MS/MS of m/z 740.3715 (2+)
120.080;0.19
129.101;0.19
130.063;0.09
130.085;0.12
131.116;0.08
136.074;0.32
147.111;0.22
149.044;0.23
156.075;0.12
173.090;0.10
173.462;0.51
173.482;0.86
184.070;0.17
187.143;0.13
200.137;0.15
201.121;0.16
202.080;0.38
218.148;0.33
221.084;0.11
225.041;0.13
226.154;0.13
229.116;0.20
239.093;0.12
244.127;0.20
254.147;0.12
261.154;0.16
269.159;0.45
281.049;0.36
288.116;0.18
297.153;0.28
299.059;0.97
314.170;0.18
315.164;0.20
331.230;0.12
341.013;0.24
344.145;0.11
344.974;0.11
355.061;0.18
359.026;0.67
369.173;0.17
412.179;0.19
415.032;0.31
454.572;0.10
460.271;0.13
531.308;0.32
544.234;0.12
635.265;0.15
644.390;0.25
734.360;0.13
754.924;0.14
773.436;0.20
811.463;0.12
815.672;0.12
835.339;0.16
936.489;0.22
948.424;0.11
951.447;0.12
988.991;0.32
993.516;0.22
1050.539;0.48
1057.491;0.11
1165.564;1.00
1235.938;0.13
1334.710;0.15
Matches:
- (carb)-GTIDGGYEIAEIAK, fairly high
Modified residues: carbamylation on the N-terminus | Chemical formula: C64H102N16O24 | Bonds covered: 12 of 13 | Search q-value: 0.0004 | Precursor neutral mass: 1478.728 Da
Matched peaks: y1-H2O = 129.101, y1-NH3 = 130.085, Y immonium = 136.074, y1 = 147.111, b2-H2O = 184.070, y2-H2O = 200.137, y2-NH3 = 201.121, b2 = 202.080, y2 = 218.148, b3-H2O = 297.153, int(EIA) = 314.170, b3 = 315.164, y3 = 331.230, b4-H2O = 412.179, y4 = 460.271, y5 = 531.308, b6 = 544.234, y6 = 644.390, y7 = 773.436, y8 = 936.489, y9 = 993.516, y10 = 1050.539, y11 = 1165.564

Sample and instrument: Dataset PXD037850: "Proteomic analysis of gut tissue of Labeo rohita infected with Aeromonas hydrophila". The specimen is from Labeo rohita. The peptides result from digestion with trypsin. Tandem mass spectra were obtained on Orbitrap Fusion by means of HCD fragmentation.